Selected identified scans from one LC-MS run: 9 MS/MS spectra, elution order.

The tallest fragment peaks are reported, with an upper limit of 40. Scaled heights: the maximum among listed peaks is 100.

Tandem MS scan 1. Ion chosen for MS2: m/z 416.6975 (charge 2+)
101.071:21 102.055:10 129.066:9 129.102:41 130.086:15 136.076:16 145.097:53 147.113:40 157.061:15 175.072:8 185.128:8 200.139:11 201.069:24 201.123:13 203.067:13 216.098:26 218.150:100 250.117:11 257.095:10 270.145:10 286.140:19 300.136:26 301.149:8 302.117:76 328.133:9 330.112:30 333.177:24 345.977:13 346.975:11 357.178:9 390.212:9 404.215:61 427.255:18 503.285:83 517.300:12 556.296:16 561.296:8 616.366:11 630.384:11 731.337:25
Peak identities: y1 +K 147.113 | y2 +A 218.150 | y3 +D 333.177 | y4 +A 404.215 | y5 +V 503.285 | y6 +C[+125.0477] 731.337 | b2 +TC[+125.0477] 330.112 | y1-H2O 129.102 | y1-NH3 130.086 | y2-H2O 200.139 | y2-NH3 201.123 | a2 302.117 | int(VAD) 286.140 | int(C[+125.0477]V-CO) 300.136 | int(C[+125.0477]V) 328.133 | int(VADA) 357.178
Plausible peptides:
#1 TC[+125.0477]VADAK - good, 90%
Taxon: Homo sapiens | Neutral mass: 831.380 Da

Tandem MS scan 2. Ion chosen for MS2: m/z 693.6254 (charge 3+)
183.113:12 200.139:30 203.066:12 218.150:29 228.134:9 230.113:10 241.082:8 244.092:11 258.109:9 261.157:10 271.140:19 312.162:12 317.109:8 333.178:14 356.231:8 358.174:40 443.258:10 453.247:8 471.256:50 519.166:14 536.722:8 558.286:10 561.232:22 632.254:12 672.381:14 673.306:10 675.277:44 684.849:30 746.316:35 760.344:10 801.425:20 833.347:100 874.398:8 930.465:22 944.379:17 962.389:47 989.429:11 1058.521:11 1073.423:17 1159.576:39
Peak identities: y2 +AK 218.150 | y3 +D 333.178 | y4 +C[+125.0477] 561.232 | y5 +N 675.277 | y6 +A 746.316 | y7 +S 833.347 | y8 +E 962.389 | b2 +DK[+114.0429] 358.174 | b3 +I 471.256 | b4 +S 558.286 | b5 +D 673.306 | b6 +S 760.344 | b7 +N 874.398 | b8 +D 989.429 | y2-H2O 200.139 | y8-H2O 944.379 | y9-NH3 1073.423 | y9-H2O 2+ 536.722 | b3-H2O 453.247 | a3 443.258 | int(SD) 203.066 | int(QE-CO) 230.113 | int(DQ) 244.092 | int(QE) 258.109 | int(DSN) 317.109 | int(K[+114.0429]I) 356.231
Plausible peptides:
#1 DK[+114.0429]ISDSNDQESANC[+125.0477]DAK - good, 90%
Taxon: Homo sapiens | Neutral mass: 2077.854 Da

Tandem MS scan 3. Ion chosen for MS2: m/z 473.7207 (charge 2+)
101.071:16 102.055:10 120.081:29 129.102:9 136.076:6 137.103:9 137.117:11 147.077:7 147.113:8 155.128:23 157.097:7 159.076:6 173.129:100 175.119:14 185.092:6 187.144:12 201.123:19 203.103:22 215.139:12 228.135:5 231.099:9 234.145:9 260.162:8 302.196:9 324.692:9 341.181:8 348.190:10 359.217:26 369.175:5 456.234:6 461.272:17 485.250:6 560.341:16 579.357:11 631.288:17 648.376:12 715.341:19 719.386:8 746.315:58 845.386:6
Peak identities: y1 +R 175.119 | y4 +C[+125.0477]VE 631.288 | y5 +D 746.315 | y6 +V 845.386 | b2 +TV 201.123 | a2 173.129 | immonium E 102.055
Plausible peptides:
#1 TVDC[+125.0477]VER - good, 90%
Taxon: Homo sapiens | Neutral mass: 945.427 Da

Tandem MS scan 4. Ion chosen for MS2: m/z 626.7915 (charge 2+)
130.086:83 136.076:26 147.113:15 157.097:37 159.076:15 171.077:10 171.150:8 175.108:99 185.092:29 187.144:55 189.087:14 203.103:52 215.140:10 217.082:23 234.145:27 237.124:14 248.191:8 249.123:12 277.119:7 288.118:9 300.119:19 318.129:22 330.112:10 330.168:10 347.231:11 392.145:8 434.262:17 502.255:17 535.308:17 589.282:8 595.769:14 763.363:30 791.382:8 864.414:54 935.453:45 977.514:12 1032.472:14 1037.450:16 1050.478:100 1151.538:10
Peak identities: y1 +K 147.113 | y2 +S 234.145 | y3 +L 347.231 | y4 +S 434.262 | y5 +T 535.308 | y6 +C[+125.0477] 763.363 | y7 +T 864.414 | y8 +A 935.453 | y9 +D 1050.478 | b2 +TT 203.103 | b3 +D 318.129 | y1-NH3 130.086 | y9-H2O 1032.472 | b2-H2O 185.092 | b3-H2O 300.119 | a2 175.108 | int(TS-H2O) 171.077 | int(TS) 189.087 | int(TD) 217.082 | int(TDA) 288.118 | int(TC[+125.0477]) 330.112
Plausible peptides:
#1 TTDATC[+125.0477]TSLSK - good, 90%
Taxon: Homo sapiens | Neutral mass: 1251.568 Da

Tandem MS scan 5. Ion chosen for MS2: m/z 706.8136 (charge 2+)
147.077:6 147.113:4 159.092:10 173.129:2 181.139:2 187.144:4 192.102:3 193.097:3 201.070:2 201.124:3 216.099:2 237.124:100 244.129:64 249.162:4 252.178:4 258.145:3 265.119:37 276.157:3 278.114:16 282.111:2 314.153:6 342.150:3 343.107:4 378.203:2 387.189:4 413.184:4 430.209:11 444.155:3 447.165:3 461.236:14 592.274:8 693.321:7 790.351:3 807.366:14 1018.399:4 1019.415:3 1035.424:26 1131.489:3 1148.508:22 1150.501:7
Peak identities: y1 +K 147.113 | y2 +E 276.157 | y4 +GQ 461.236 | y5 +M 592.274 | y6 +T 693.321 | y7 +N 807.366 | y8 +C[+125.0477] 1035.424 | y9 +L 1148.508 | b2 +TY 265.119 | b3 +L 378.203 | y2-H2O 258.145 | y3-NH3 387.189 | y8-NH3 1018.399 | y9-NH3 1131.489 | a2 237.124 | int(NT) 216.099 | int(LC[+125.0477]-CO) 314.153 | int(LC[+125.0477]) 342.150 | int(C[+125.0477]N) 343.107 | int(C[+125.0477]NT) 444.155
Plausible peptides:
#1 TYLC[+125.0477]NTMGQEK - good, 90%
Taxon: Homo sapiens | Neutral mass: 1411.613 Da

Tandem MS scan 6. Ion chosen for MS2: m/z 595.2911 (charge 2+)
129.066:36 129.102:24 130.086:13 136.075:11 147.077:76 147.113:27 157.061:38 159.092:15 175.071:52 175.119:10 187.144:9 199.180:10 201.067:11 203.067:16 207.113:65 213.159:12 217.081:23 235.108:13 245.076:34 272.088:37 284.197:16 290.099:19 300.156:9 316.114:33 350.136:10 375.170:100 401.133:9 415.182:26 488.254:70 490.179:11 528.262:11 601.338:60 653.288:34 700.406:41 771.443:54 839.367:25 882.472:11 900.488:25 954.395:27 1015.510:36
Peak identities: y1 +K 147.113 | y2 +C[+125.0477] 375.170 | y3 +L 488.254 | y4 +I 601.338 | y5 +V 700.406 | y6 +A 771.443 | y7 +E 900.488 | y8 +D 1015.510 | b2 +SS 175.071 | b3 +D 290.099 | b5 +EA 490.179 | y1-H2O 129.102 | y1-NH3 130.086 | y7-H2O 882.472 | b2-H2O 157.061 | b3-H2O 272.088 | b4-H2O 401.133 | a2 147.077 | int(SD) 203.067 | int(VI) 213.159 | int(DE-CO) 217.081 | int(DE) 245.076 | int(AVI) 284.197 | int(EAV) 300.156 | int(DEA) 316.114 | int(DEAV) 415.182
Plausible peptides:
#1 SSDEAVILC[+125.0477]K - good, 90%
Taxon: Homo sapiens | Neutral mass: 1188.568 Da

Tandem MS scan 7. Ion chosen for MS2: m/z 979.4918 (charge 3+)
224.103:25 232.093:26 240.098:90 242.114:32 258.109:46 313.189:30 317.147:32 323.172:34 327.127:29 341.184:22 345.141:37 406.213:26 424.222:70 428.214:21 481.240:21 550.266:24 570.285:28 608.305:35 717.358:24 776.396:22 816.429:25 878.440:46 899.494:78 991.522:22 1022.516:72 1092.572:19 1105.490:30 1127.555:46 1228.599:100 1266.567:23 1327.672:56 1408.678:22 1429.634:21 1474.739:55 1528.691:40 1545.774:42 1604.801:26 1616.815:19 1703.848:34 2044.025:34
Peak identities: y5 550.266 | y8 +SLQ 878.440 | y9 +I 991.522 | y10 +T 1092.572 | y13 +DNS 1408.678 | y15 +PV 1604.801
Plausible peptides:
#1 DIYDQK[+114.0429]LTLQPVDNSTISLQMGTNK - good, 90%
Intensity explained: 11% | Taxon: Homo sapiens | Neutral mass: 2935.454 Da | Order taken from the database: D1-Q10, P11-V12, D13-S15, S18-Q20, M21-K25

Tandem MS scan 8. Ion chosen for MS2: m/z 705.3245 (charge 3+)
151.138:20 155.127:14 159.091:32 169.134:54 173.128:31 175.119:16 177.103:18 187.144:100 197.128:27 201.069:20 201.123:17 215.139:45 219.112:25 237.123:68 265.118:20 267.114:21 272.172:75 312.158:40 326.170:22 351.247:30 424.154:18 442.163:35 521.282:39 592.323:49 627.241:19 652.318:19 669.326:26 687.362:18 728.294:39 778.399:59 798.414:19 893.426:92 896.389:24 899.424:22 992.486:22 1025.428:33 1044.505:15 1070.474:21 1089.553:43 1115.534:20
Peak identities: y1 +R 175.119 | y4 +FAQ 521.282 | y5 +A 592.323 | y6 +W 778.399 | y7 +D 893.426 | y8 +V 992.486 | y9 +P 1089.553 | b5 627.241 | b6 +T 728.294 | b8 +PA 896.389 | b9 +E 1025.428 | int(PVD) 312.158 | int(EPV) 326.170 | immonium W 159.091
Plausible peptides:
#1 TPC[+125.0477]AETPAEPVDWAFAQR - good, 90%
Taxon: Homo sapiens | Neutral mass: 2112.952 Da

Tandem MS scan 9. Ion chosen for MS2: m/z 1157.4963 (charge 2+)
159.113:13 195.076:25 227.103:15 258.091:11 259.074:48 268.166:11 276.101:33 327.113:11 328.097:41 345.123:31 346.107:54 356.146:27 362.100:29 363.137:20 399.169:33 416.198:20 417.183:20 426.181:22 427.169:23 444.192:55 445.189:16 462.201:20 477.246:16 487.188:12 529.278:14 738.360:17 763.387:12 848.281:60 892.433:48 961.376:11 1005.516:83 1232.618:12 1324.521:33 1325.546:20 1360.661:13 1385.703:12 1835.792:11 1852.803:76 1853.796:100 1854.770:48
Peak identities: y2 +C[+125.0477]D 362.100 | y6 848.281 | y7 +I 961.376 | y10 +PHE 1324.521 | y15 1852.803 | b2 +QM[+15.9949] 276.101 | b3 +S 363.137 | b4 +V 462.201 | y15-NH3 1835.792 | b2-H2O 258.091 | b2-NH3 259.074 | b3-H2O 345.123 | b3-NH3 346.107 | b4-H2O 444.192 | int(PE) 227.103 | int(PGI) 268.166 | int(PEE) 356.146 | int(PHEI) 477.246 | int(PEEM) 487.188 | int(PGIFN) 529.278 | y15 13C 1853.796
Plausible peptides:
#1 QM[+15.9949]SVPGIFNPHEIPEEMC[+125.0477]D - good, 90%
Taxon: Homo sapiens | Neutral mass: 2312.978 Da

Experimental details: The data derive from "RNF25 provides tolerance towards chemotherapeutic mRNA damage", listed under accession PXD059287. The sample material stems from Homo sapiens. Experimental condition: strain: HAP1; material: cells; dose: 5 µM; time: 4 hours; extract: diGly (ubiquitin remnant) peptide enrichment. Enzyme: trypsin. Mass spectrometer Q Exactive Plus, fragmentation HCD.